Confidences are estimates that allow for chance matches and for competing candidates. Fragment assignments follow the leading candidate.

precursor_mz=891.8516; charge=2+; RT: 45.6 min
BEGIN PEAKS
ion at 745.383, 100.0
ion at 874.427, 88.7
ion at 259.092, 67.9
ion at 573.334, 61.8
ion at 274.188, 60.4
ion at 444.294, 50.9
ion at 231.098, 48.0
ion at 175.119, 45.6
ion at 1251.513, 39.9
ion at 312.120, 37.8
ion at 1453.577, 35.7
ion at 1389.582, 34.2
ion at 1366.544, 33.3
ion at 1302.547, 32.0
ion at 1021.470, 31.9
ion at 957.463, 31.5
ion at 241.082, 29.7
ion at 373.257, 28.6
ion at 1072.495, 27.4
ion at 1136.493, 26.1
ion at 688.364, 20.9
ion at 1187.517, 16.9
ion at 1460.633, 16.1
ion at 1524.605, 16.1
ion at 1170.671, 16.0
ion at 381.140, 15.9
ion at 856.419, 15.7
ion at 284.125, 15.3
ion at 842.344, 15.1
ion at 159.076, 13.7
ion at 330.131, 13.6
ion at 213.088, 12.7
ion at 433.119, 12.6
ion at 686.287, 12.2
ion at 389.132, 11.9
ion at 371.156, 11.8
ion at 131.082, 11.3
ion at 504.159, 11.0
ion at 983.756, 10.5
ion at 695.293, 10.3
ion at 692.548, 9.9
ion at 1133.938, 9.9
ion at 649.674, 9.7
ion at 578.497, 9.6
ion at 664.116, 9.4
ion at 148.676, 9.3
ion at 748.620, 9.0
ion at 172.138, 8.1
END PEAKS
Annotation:
y7	745.38
y8	874.43
b2	259.09
y5	573.33
y2	274.19
y4	444.29
a2	231.10
y1	175.12
y11	1251.51
b3-H2O	312.12
y13	1453.58
y13-CH4SO	1389.58
y12	1366.54
y12-CH4SO	1302.55
y9	1021.47
y9-CH4SO	957.46
b2-H2O	241.08
y3	373.26
y10-CH4SO	1072.50
y10	1136.49
y6	688.36
y11-CH4SO	1187.52
y14	1524.61
y8-H2O	856.42
internal AS	159.08
b3	330.13
internal SDDD	433.12
internal ASDD	389.13
internal AS-CO	131.08
Leading candidate: EEASDDDM[Oxidation]EGDEAVVR
Match confidence: near certain, 99%
Mods: oxidation on M8
Calculated mass: 1781.6898 Da
Precursor error: -0.6 ppm
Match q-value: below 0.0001
Protein: U5 small nuclear ribonucleoprotein 200 kDa helicase (SNRNP200, O75643)
Residues: 222-237
Observed mass: 1781.689 Da
Order not shown by the fragments: none

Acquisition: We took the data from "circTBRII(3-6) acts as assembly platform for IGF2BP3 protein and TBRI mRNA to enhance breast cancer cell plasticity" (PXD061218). The sample comes from Homo sapiens. Experimental condition: strain: MDA-MB-231; material: cell lysate; extract: RNA pull-down with biotinylated antisense probe, on-bead tryptic digest. Protease for the digest: trypsin. The instrument was Orbitrap Exploris 480, and the fragmentation method was HCD.